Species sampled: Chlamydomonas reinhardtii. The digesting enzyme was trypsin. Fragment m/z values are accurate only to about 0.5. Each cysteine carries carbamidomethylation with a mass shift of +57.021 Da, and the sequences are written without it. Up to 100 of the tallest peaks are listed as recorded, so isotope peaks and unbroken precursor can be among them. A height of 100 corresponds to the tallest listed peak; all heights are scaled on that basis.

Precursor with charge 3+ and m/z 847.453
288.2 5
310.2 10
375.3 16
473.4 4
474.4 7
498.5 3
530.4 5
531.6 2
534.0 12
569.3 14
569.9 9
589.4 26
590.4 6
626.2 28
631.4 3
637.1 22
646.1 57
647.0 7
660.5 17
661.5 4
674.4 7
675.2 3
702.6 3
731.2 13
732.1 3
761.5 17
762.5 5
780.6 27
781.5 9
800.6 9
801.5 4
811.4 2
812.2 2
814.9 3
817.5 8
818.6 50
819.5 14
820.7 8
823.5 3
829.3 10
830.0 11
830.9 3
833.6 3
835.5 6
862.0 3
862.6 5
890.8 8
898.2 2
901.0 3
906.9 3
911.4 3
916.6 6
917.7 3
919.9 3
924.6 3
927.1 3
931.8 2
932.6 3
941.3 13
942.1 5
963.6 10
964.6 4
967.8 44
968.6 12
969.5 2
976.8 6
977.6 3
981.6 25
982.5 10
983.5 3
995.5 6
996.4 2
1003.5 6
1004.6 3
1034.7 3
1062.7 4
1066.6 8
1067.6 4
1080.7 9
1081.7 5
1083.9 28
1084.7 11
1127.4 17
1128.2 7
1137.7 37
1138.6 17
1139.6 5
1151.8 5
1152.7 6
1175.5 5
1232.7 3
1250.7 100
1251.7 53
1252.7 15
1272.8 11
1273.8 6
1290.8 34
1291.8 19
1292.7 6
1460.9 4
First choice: VPEGLALEDAAAIPIVYGTADVSLR
Confidence: 99%
Alternative assignments: none found
Chemical formula: C114H186N28O37 | Calculated mass: 2539.3534 Da | Matched intensity: 75% | Backbone bonds with an ion: 15 of 24 | From protein: Enoyl reductase (ER) domain-containing protein (CHLRE_16g674050v5, A0A2K3CVJ6) | Order taken from the database: V1-D9, L24-R25
Annotation: 288.2 y2, 375.3 y3, 474.4 y4, 534.0 b11²⁺, 569.3 b12²⁺, 589.4 y5, 590.4 y5 iso1, 626.2 b13²⁺, 637.1 y12-H2O²⁺, 646.1 y12²⁺, 660.5 y6, 661.5 y6 iso1, 674.4 b14²⁺, 702.6 y13²⁺, 731.2 b15²⁺, 761.5 y7, 762.5 y7 iso1, 780.6 b16²⁺, 818.6 y8, 819.5 y8 iso1, 890.8 b18²⁺, 924.6 b9, 941.3 b19²⁺, 963.6 y9-H2O, 967.8 b20-H2O²⁺, 981.6 y9, 982.5 y9 iso1, 995.5 b10, 996.4 b10 iso1, 1062.7 y10-H2O, 1066.6 b11, 1067.6 b11 iso1, 1080.7 y10, 1081.7 y10 iso1, 1083.9 b22²⁺, 1127.4 b23²⁺, 1137.7 b12, 1138.6 b12 iso1, 1232.7 b13-H2O, 1250.7 b13, 1251.7 b13 iso1, 1272.8 y12-H2O, 1290.8 y12, 1291.8 y12 iso1, 1460.9 b15